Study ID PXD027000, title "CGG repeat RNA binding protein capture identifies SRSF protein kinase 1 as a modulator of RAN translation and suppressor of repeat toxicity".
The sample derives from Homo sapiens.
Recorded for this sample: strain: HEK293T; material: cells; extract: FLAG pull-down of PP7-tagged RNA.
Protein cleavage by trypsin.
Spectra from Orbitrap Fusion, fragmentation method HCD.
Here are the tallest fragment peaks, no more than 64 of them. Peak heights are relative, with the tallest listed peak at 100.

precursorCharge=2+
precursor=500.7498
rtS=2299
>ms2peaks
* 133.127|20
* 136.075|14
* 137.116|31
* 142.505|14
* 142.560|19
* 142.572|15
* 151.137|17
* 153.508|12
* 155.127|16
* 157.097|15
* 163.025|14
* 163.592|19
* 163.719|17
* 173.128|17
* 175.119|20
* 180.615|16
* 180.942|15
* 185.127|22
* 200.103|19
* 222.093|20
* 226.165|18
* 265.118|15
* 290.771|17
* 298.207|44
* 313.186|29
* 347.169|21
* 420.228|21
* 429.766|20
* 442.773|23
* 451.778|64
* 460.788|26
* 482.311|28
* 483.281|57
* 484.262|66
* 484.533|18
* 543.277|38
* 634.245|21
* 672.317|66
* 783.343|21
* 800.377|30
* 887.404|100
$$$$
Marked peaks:
173.13 a2
185.13 y1
313.19 y2
543.28 y4
672.32 y5
783.34 y6-NH3
800.38 y6
887.40 y7
Best candidate: ISQETEQR[Label:13C(6)15N(4)]
Certainty: 99%
Monoisotopic mass: 999.4861 Da
From protein: Kinesin-like protein KIF11 (KIF11, P52732)
Location: 811-818